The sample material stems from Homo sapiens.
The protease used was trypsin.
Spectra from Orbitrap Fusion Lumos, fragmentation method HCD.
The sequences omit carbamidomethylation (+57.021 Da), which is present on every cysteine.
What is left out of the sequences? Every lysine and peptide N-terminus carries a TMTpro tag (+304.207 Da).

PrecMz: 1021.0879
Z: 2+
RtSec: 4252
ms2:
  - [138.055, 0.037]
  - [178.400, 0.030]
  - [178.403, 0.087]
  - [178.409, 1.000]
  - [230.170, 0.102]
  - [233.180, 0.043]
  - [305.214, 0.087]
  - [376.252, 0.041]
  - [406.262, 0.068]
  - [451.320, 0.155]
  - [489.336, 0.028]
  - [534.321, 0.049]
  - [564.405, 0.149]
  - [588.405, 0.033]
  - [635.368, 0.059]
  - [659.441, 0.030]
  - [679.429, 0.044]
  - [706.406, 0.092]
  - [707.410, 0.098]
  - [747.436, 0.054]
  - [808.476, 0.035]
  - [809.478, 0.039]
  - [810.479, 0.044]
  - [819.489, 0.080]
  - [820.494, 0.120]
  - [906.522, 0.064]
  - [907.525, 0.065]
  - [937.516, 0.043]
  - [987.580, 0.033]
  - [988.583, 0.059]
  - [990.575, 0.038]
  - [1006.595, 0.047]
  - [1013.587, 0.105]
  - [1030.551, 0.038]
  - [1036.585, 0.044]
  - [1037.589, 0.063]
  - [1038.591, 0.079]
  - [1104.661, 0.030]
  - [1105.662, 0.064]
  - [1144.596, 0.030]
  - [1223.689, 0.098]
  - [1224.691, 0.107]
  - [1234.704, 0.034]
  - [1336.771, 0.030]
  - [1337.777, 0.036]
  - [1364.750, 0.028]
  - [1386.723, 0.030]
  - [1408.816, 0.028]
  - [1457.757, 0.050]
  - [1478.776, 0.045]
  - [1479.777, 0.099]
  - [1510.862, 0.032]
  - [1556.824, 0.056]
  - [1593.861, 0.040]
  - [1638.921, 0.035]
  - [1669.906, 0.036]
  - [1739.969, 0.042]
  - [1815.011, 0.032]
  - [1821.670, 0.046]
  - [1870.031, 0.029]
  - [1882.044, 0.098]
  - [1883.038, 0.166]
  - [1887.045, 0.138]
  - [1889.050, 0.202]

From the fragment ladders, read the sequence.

The precursor, m/z 1021.0879 with charge state 2+, has neutral mass 2040.161 Da.

y ions in order from the C-terminus, measured from water plus a proton (19.018):
y1 451.320: +432.302 = K(+304.21)
y2 564.405: +113.085 = L/I
y3 679.429: +115.024 = D
y4 808.476: +129.047 = E
y5 937.516: +129.040 = E
y6 1036.585: +99.069 = V
From the end of the y ladder to the whole peptide (MH+): 1004.58 = a gap (residues unknown)

b series, reading in from the N-terminus, initial value a proton (1.007):
b1 406.262: +405.255 = T with the terminal +304.21
b2 534.321: +128.059 = Q
b3 635.368: +101.047 = T
b4 706.406: +71.038 = A
b5 819.489: +113.083 = L/I
b6 906.522: +87.033 = S
b8 1104.661: +198.139 = a gap consistent with V + V

Joining the ladders at b 906.522 and y 1036.585: 99.07 = V

The peptide in the match is TQTAISVVEEDLK, at 2040.160 Da by calculation. These steps cannot tell L from I.

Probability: 99%
Peak labels:
whole tag	305.214
b1	406.262
y1	451.320
b2	534.321
y2	564.405
b3	635.368
y3	679.429
b4	706.406
y4	808.476
b5	819.489
b6	906.522
b6 13C	907.525
y5	937.516
b7-H2O	987.580
y6	1036.585
b8	1104.661